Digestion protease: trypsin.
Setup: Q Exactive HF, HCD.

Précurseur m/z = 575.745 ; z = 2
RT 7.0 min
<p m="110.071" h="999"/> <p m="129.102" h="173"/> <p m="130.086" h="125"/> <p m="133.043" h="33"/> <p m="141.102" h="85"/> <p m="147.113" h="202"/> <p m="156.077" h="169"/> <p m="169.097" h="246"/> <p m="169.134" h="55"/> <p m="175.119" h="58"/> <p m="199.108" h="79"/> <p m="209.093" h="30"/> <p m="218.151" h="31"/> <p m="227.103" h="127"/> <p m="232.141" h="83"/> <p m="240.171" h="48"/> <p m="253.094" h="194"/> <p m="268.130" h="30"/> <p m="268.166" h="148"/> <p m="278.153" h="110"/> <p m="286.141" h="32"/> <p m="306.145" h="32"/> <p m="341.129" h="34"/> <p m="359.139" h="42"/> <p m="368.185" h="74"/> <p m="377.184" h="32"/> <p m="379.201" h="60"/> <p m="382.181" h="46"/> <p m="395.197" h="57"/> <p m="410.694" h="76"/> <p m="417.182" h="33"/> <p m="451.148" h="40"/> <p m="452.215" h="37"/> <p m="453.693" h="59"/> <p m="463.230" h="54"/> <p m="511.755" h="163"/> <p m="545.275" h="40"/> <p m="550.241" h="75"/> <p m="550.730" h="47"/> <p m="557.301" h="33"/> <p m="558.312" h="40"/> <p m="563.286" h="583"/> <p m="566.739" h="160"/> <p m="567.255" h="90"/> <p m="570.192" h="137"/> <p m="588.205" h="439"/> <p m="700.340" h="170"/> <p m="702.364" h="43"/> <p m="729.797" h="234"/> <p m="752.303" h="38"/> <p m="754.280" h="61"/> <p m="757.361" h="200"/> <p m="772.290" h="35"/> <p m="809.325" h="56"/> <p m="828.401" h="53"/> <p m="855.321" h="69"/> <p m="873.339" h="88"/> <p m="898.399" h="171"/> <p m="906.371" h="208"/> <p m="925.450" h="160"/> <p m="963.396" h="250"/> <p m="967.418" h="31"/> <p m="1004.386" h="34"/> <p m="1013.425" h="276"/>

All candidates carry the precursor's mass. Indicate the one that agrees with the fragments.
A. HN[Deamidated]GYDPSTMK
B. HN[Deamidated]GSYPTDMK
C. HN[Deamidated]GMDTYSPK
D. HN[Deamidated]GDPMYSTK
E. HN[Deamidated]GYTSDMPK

HN[Deamidated]GYDPSTMK, labeled A. Compare the matched b and y ions: 11 for A, 7 for B, 5 for C, 5 for D and 5 for E.

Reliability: confident, 99%
Identified fragments: y1+ at 147.11, y2+ at 278.15, y3+ at 379.20, y5+ at 563.29, y8+ at 898.40, y9+ at 1013.43, b2+ at 253.09, b5+ at 588.21, b7+ at 772.29, b8+ at 873.34, b9+ at 1004.39, y1-H2O+ at 129.10, y1-NH3+ at 130.09, y5-H2O+ at 545.28, b5-H2O+ at 570.19, b7-H2O+ at 754.28, b8-H2O+ at 855.32, prec-H2O++ at 566.74, int PST-H2O at 268.13, int PST at 286.14, int PSTM at 417.18, int N[Deamidated]GYD at 451.15, imm. H at 110.07